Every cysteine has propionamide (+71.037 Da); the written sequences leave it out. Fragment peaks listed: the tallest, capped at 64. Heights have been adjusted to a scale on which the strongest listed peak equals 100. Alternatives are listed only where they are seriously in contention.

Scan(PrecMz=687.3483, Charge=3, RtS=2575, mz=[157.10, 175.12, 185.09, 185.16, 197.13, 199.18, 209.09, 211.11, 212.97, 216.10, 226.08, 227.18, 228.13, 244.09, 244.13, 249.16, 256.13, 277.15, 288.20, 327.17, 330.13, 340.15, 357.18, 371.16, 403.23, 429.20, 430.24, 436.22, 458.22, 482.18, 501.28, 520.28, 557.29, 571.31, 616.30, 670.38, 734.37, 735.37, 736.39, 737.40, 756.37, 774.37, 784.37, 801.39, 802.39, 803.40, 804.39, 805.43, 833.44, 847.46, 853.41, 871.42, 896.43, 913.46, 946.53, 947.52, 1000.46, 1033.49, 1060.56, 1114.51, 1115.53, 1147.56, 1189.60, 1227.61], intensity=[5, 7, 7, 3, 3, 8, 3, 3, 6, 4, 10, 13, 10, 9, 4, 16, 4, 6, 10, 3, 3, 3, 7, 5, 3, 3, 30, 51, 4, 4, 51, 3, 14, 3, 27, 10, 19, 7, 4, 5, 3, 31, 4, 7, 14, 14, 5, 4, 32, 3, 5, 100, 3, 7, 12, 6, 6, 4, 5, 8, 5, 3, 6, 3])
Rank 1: YIKDDVVLNEPSADAPASR
Confidence: 99%
Other contenders: none
Modified residues: none | Chemical formula: C89H142N24O32 | Precursor error: +0.4 ppm | Matched intensity: 73% | Protein: Integral membrane protein 2 (ITM2B, F1N026) | Species: Bos taurus
Fragment matches:
y9: 871.42
y9++: 436.22
y5: 501.28
b7: 833.44
y8: 774.37
y4: 430.24
y6: 616.30
b6: 734.37
a2: 249.16
b8: 946.53
int(LN): 228.13
int(NE-H2O): 226.08
int(NE): 244.09
y11: 1114.51
int(LNE): 357.18
y1: 175.12
int(PS): 185.09
b10: 1189.60
y10: 1000.46
b2: 277.15
int(PS-CO): 157.10
b9: 1060.56
int(PSAD): 371.16
y9-H2O: 853.41
int(NE-CO): 216.10
int(KD): 244.13
int(PSA): 256.13
y8-H2O: 756.37
int(APAS): 327.17
int(DDVV): 429.20
int(DDV): 330.13
y12: 1227.61
b4: 520.28

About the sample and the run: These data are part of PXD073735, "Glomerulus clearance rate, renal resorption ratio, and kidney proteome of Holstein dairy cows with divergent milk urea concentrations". In terms of species, the sample is from Bos taurus. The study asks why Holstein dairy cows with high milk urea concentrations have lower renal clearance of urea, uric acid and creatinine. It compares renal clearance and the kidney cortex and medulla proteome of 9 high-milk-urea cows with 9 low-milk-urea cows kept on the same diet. Sample conditions: strain: German Holstein; material: kidney cortex and medulla; medium: total mixed ration, 15% crude protein. The digest was prepared with trypsin. Instrument: Q Exactive HF.